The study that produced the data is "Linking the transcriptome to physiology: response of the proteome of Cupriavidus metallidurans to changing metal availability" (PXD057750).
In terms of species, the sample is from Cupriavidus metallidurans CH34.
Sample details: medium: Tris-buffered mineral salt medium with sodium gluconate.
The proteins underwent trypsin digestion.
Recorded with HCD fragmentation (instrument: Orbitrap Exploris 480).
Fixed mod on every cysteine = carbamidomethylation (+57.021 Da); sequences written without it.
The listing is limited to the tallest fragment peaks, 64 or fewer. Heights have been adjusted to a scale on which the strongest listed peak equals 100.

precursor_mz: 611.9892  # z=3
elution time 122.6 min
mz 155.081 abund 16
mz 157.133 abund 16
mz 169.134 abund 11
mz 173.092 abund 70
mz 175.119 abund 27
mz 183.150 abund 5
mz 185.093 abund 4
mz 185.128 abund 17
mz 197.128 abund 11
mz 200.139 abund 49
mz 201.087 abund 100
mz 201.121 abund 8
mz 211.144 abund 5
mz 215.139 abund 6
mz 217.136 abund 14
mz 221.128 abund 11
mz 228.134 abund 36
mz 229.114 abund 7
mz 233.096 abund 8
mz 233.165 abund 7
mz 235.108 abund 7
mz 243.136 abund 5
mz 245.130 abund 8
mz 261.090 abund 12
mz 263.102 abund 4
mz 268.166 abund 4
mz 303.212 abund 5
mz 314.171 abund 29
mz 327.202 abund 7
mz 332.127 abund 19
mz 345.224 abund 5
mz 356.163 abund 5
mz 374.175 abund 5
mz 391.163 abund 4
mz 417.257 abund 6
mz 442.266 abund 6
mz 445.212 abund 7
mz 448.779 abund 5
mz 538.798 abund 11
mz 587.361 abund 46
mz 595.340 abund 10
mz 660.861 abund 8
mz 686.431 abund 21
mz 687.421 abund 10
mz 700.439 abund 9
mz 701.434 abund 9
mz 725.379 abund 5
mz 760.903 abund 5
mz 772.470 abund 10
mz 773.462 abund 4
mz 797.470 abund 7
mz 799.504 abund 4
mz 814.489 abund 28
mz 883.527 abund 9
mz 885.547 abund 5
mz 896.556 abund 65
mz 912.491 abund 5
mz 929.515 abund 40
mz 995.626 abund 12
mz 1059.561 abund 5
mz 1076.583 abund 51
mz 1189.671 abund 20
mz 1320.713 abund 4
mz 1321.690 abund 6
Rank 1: AELAEMLFDQVGLNKR, almost certain
Modified residues: none | Chemical formula: C80H132N22O25S | Calculated monoisotopic mass: 1832.9455 Da | Backbone bonds with an ion: 13 of 15 | Taxon: Cupriavidus metallidurans
Ion assignments: internal LA-CO (157.133), a2 (173.092), y1 (175.119), internal LA (185.128), b2 (201.087), internal EL-CO (215.139), internal ML-CO (217.136), internal EM-CO (233.096), internal FD-CO (235.108), internal EL (243.136), internal ML (245.130), internal EM (261.090), internal FD (263.102), y2 (303.212), b3 (314.171), internal AEM (332.127), internal EML-H2O (356.163), internal EML (374.175), internal FDQ (391.163), y3 (417.257), internal LAEM (445.212), y9 2+ (538.798), y5 (587.361), y10 2+ (595.340), y11 2+ (660.861), y6 (686.431), y12 2+ (725.379), y13 2+ (760.903), y7-NH3 (797.470), y7 (814.489), y8-NH3 (912.491), y8 (929.515), y9-NH3 (1059.561), y9 (1076.583), y10 (1189.671), y11 (1320.713)
Likely co-fragmented peptide: NIVPVLIEGLR (2+, m/z 611.88): b2 (228.134), b3 (327.202), y3 (345.224), y6 (700.439), y7 (799.504), y8 (896.556), y9 (995.626)